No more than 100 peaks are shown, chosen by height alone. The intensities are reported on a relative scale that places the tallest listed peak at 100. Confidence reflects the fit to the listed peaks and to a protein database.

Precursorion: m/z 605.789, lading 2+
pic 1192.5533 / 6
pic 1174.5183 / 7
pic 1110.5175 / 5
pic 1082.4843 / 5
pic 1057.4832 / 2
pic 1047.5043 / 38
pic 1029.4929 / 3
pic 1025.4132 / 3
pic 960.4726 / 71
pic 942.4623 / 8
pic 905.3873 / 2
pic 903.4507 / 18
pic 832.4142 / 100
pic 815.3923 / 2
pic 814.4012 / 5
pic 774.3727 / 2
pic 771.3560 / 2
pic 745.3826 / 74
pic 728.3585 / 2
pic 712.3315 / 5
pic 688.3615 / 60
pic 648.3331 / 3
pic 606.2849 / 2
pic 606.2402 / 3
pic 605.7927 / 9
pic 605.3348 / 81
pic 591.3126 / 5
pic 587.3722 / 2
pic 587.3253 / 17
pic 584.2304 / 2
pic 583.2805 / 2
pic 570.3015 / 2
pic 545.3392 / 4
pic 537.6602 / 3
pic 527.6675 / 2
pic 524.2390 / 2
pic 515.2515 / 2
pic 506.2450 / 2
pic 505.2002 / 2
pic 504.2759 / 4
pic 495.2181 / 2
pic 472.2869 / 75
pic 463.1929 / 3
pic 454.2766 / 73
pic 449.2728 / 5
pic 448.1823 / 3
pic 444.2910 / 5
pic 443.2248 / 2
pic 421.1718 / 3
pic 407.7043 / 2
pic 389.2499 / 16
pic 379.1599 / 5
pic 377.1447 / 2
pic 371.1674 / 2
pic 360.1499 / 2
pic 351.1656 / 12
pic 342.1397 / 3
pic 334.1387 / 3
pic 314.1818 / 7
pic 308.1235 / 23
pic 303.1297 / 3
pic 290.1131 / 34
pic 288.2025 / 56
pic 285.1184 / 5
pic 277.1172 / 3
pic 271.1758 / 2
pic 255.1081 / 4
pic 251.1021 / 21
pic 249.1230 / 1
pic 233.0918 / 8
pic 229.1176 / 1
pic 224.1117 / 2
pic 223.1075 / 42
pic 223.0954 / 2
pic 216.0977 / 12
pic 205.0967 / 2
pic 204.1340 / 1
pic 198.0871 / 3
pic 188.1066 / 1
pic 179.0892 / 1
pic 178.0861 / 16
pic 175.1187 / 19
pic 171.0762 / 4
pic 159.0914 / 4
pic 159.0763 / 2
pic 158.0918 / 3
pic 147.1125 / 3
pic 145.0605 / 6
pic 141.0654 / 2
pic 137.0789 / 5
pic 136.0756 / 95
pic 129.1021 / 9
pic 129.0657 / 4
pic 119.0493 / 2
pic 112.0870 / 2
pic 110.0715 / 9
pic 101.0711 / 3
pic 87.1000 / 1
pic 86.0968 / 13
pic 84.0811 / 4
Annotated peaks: 175.1187 y1, 288.2025 y2, 389.2499 y3, 504.2759 y4, 591.3126 y5, 688.3615 y6, 745.3826 y7, 832.4142 y8, 903.4507 y9, 960.4726 y10, 1047.5043 y11, 251.1021 b2, 308.1235 b3, 379.1599 b4, 158.0918 y1-NH3, 271.1758 y2-NH3, 728.3585 y7-NH3, 814.4012 y8-H2O, 815.3923 y8-NH3, 407.7043 y8-H2O++, 443.2248 y9-H2O++, 942.4623 y10-H2O, 1029.4929 y11-H2O, 515.2515 y11-H2O++, 233.0918 b2-H2O, 290.1131 b3-H2O, 448.1823 b5-H2O, 505.2002 b6-H2O, 223.1075 a2, 351.1656 a4, 101.0711 internal GA-CO, 129.0657 internal GA, 141.0654 internal AS-H2O, 145.0605 internal SG, 159.0763 internal AS, 198.0871 internal SGA-H2O, 216.0977 internal SGA, 303.1297 internal SGAS, 86.0968 immonium L/I, 112.0870 immonium R-NH3, 136.0756 immonium Y, 87.1000 immonium L/I isotope, 137.0789 immonium Y isotope, 224.1117 a2 isotope
Proposed sequence: YSGASGPSDTLR (confidence 99%)
Formula: C50H79N15O20
Share of listed intensity explained: 65%
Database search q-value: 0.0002
From protein: ABC uptake transporter, substrate-binding protein (NVIE_028050, A0A060HUG7)
Position in protein: 32-43
Organism: Nitrososphaera viennensis
Observed mass: 1209.563 Da

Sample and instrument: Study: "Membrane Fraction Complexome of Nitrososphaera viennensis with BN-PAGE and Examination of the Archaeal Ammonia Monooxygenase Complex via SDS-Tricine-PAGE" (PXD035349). The analysed material came from Nitrososphaera viennensis EN76. Sample conditions: strain: EN76; material: membrane fraction; medium: freshwater medium with ammonium chloride and pyruvate; setting: continuous bioreactor culture; extract: n-dodecyl-beta-D-maltoside solubilised membrane proteins, gel bands. The proteins were cleaved with trypsin. The peptides were measured on Q Exactive HF. Where isotope peaks gave a fragment's charge, it was converted to its singly charged m/z.